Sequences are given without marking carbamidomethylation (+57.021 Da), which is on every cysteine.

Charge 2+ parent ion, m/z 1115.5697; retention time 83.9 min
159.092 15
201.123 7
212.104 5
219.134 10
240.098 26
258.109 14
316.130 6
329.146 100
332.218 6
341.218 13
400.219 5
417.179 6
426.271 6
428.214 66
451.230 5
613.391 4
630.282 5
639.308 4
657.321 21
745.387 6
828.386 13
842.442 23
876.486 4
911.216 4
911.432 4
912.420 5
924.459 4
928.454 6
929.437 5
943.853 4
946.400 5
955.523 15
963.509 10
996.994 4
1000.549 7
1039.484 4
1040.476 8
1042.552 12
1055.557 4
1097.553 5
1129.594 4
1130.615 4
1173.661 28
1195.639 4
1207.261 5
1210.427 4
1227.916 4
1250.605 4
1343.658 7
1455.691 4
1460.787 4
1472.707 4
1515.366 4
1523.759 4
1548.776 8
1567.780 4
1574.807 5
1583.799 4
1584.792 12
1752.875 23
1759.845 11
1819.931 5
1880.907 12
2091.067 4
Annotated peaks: {"W immonium": 159.09, "y2-H2O": 201.12, "y2": 219.13, "b2-H2O": 240.10, "b2": 258.11, "int. WE": 316.13, "b3": 329.15, "y3": 332.22, "a4": 400.22, "int. TWE": 417.18, "int. PLSK": 426.27, "b4": 428.21, "b6-H2O": 639.31, "b6": 657.32, "b8": 828.39, "y7": 876.49, "b9": 929.44, "y8": 963.51, "b10-H2O": 1039.48, "y10": 1173.66, "b12-NH3": 1250.61, "b15": 1583.80, "b17-H2O": 1880.91}
First choice: (ac)-SQAVQTNGTQPLSKTWELSL
P(correct): 0.99
PTMs: acetylation on the N-terminus; Monoisotopic mass: 2229.1277 Da; Cleavages seen: 12 of 19; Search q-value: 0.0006; Stretches of unproven order: S1-Q2, Q5-T6, N7-G8, P11-L12, K14-T15, W16-E17, S19-L20

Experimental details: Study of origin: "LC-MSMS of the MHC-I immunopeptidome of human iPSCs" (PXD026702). The sample was obtained from Homo sapiens. Experimental condition: strain: Fibro-iPSC; material: cells; treatment: untreated; extract: MHC class I immunoprecipitation (W6/32). Was there a digestion step? No, the peptides were measured without protease treatment. Instrument for these spectra: Q Exactive HF.